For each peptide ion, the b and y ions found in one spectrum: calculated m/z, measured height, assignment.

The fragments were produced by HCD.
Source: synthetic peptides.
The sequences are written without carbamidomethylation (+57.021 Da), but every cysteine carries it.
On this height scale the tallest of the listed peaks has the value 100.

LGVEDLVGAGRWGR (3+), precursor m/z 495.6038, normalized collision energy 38
- 171.11 17 = b2
- 175.12 11 = y1
- 232.14 4 = y2
- 270.18 4 = b3
- 287.66 1 = y4 2+
- 316.17 1 = y5 2+
- 351.69 3 = y6 2+
- 380.20 16 = y7 2+
- 399.22 1 = b4
- 418.22 8 = y3
- 429.74 20 = y8 2+
- 486.28 89 = y9 2+
- 514.25 5 = b5
- 543.79 50 = y10 2+
- 574.32 1 = y4
- 608.32 75 = y11 2+
- 631.34 3 = y5
- 657.85 24 = y12 2+
- 686.36 100 = y13 2+
- 702.38 6 = y6
- 759.40 16 = y7
- 858.47 6 = y8
- 971.55 1 = y9
- 1086.58 1 = y10
- 1215.62 2 = y11

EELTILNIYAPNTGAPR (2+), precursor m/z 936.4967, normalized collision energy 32
- 175.12 11 = y1
- 259.09 20 = b2
- 272.17 12 = y2
- 372.18 18 = b3
- 400.23 6 = y4
- 473.22 21 = b4
- 586.31 6 = b5
- 712.37 53 = y7
- 783.41 43 = y8
- 946.47 100 = y9
- 1059.56 26 = y10
- 1173.60 61 = y11
- 1286.69 57 = y12
- 1399.77 19 = y13
- 1500.82 8 = y14

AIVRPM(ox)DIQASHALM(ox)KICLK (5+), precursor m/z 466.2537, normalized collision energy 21
- 147.11 4 = y1
- 185.13 66 = b2
- 220.65 2 = b4 2+
- 284.20 2 = b3
- 377.21 3 = y9 3+
- 406.22 2 = y10 3+
- 420.23 5 = y3
- 429.90 3 = y11 3+
- 472.59 15 = y12 3+
- 496.79 4 = y8 2+
- 510.28 20 = y13 3+
- 520.78 77 = b9 2+
- 548.63 3 = y14 3+
- 565.31 58 = y9 2+
- 608.83 20 = y10 2+
- 629.99 22 = y16 3+
- 644.35 76 = y11 2+
- 661.41 3 = y5
- 668.35 5 = b12 2+
- 682.02 8 = y17 3+
- 708.38 100 = y12 2+
- 715.04 6 = y18 3+
- 764.92 2 = y13 2+

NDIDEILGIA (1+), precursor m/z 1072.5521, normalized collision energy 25
- 230.08 4 = b2
- 343.16 22 = b3
- 458.19 15 = b4
- 486.33 3 = y5
- 587.23 82 = b5
- 700.31 99 = b6
- 813.40 42 = b7
- 870.42 100 = b8
- 983.50 47 = b9

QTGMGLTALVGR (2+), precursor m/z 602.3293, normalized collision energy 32
- 175.12 11 = y1
- 230.11 26 = b2
- 232.14 29 = y2
- 287.14 13 = b3
- 331.21 19 = y3
- 418.18 3 = b4
- 444.29 23 = y4
- 475.20 1 = b5
- 515.33 38 = y5
- 588.28 1 = b6
- 616.38 100 = y6
- 729.46 26 = y7
- 786.48 100 = y8
- 917.52 16 = y9
- 974.55 79 = y10
- 1075.59 15 = y11

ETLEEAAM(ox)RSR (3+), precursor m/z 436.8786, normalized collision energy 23
- 175.12 1 = y1
- 231.10 3 = b2
- 283.15 1 = y4 2+
- 318.67 8 = y5 2+
- 354.18 35 = y6 2+
- 418.71 70 = y7 2+
- 483.23 100 = y8 2+
- 539.77 52 = y9 2+
- 590.29 7 = y10 2+

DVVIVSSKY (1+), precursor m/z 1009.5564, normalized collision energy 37
- 182.08 1 = y1
- 215.10 86 = b2
- 310.18 10 = y2
- 314.17 100 = b3
- 397.21 4 = y3
- 427.26 16 = b4
- 484.24 5 = y4
- 526.32 1 = b5
- 583.31 3 = y5
- 613.36 1 = b6
- 696.39 1 = y6

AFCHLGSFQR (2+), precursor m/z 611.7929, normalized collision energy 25
- 175.12 12 = y1
- 219.11 5 = b2
- 303.18 14 = y2
- 379.14 12 = b3
- 422.72 36 = y7 2+
- 502.74 94 = y8 2+
- 516.20 19 = b4
- 537.28 6 = y4
- 576.27 25 = y9 2+
- 594.30 100 = y5
- 629.29 24 = b5
- 707.38 50 = y6
- 773.34 4 = b7
- 844.44 46 = y7
- 1004.47 27 = y8
- 1048.47 4 = b9

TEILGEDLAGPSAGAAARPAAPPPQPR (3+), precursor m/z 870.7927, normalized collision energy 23
- 175.12 1 = y1
- 231.10 10 = b2
- 344.18 15 = b3
- 457.27 5 = b4
- 514.29 1 = b5
- 543.81 1 = y10 2+
- 579.33 1 = y11 2+
- 614.85 1 = y12 2+
- 643.33 3 = b6
- 650.37 1 = y13 2+
- 678.88 3 = y14 2+
- 691.39 1 = y6
- 758.36 4 = b7
- 806.44 16 = y17 2+
- 834.95 45 = y18 2+
- 870.47 47 = y19 2+
- 871.44 100 = b8
- 927.01 7 = y20 2+
- 930.52 1 = y9
- 942.48 5 = b9
- 984.52 11 = y21 2+
- 999.50 2 = b10
- 1049.05 5 = y22 2+
- 1077.56 24 = y23 2+
- 1134.10 7 = y24 2+
- 1190.64 2 = y25 2+

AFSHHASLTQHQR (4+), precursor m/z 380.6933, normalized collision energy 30
- 175.12 28 = y1
- 219.11 11 = b2
- 220.62 28 = y3 2+
- 284.65 4 = y4 2+
- 290.63 3 = b5 2+
- 303.18 51 = y2
- 318.16 1 = b9 3+
- 335.17 22 = y5 2+
- 359.86 15 = y9 3+
- 369.67 3 = b7 2+
- 391.72 11 = y6 2+
- 405.54 34 = y10 3+
- 434.55 42 = y11 3+
- 435.23 21 = y7 2+
- 440.24 100 = y3
- 470.75 32 = y8 2+
- 476.74 1 = b9 2+
- 483.58 18 = y12 3+
- 539.28 88 = y9 2+
- 568.30 54 = y4
- 580.26 7 = b5
- 607.81 5 = y10 2+
- 609.29 2 = b11 2+
- 651.33 9 = y11 2+
- 669.34 50 = y5
- 782.43 11 = y6
- 869.46 38 = y7
- 940.50 24 = y8
- 1077.55 2 = y9

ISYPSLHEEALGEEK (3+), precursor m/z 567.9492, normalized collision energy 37
- 147.11 30 = y1
- 201.12 34 = b2
- 276.16 37 = y2
- 388.20 2 = y7 2+
- 405.20 5 = y3
- 461.24 2 = b4
- 462.22 36 = y4
- 521.25 51 = y9 2+
- 564.27 12 = b10 2+
- 575.30 17 = y5
- 577.79 14 = y10 2+
- 621.30 22 = y11 2+
- 646.34 23 = y6
- 669.83 100 = y12 2+
- 751.36 11 = y13 2+
- 775.38 23 = y7
- 794.88 4 = y14 2+
- 904.43 35 = y8
- 1041.48 36 = y9
- 1127.54 1 = b10
- 1154.57 7 = y10
- 1241.60 11 = y11
- 1338.65 11 = y12

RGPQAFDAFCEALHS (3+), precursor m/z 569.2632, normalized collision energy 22
- 106.05 1 = y1
- 214.13 1 = b2
- 220.12 3 = b4 2+
- 243.11 18 = y2
- 255.64 7 = b5 2+
- 329.18 9 = b6 2+
- 356.19 9 = y3
- 358.66 33 = y6 2+
- 386.69 19 = b7 2+
- 422.21 36 = b8 2+
- 427.23 19 = y4
- 432.19 40 = y7 2+
- 439.24 18 = b4
- 467.71 10 = y8 2+
- 495.74 19 = b9 2+
- 510.28 56 = b5
- 525.22 5 = y9 2+
- 556.27 42 = y5
- 575.76 7 = b10 2+
- 598.76 4 = y10 2+
- 640.28 5 = b11 2+
- 657.35 16 = b6
- 675.80 6 = b12 2+
- 716.30 100 = y6
- 732.34 1 = b13 2+
- 772.37 43 = b7
- 800.87 3 = b14 2+
- 843.41 84 = b8
- 863.37 46 = y7
- 934.41 17 = y8
- 990.48 28 = b9
- 1049.44 19 = y9
- 1150.51 1 = b10
- 1196.50 1 = y10

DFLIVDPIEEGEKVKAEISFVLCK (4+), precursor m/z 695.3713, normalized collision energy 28
- 147.11 2 = y1
- 263.10 62 = b2
- 307.14 3 = y2
- 376.19 61 = b3
- 420.23 3 = y3
- 489.27 13 = b4
- 519.30 2 = y4
- 579.65 1 = y15 3+
- 588.34 3 = b5
- 597.83 2 = y10 2+
- 622.66 1 = y16 3+
- 647.37 1 = y11 2+
- 660.36 2 = y17 3+
- 666.36 3 = y5
- 692.71 99 = y18 3+
- 711.41 3 = y12 2+
- 731.05 60 = y19 3+
- 753.40 4 = y6
- 764.07 100 = y20 3+
- 775.93 1 = y13 2+
- 801.77 66 = y21 3+
- 804.44 5 = y14 2+
- 839.46 34 = y22 3+
- 866.48 2 = y7
- 868.97 7 = y15 2+
- 933.49 11 = y16 2+
- 990.03 4 = y17 2+
- 995.52 2 = y8
- 1038.56 29 = y18 2+
- 1066.56 3 = y9
- 1096.07 22 = y19 2+
- 1145.60 13 = y20 2+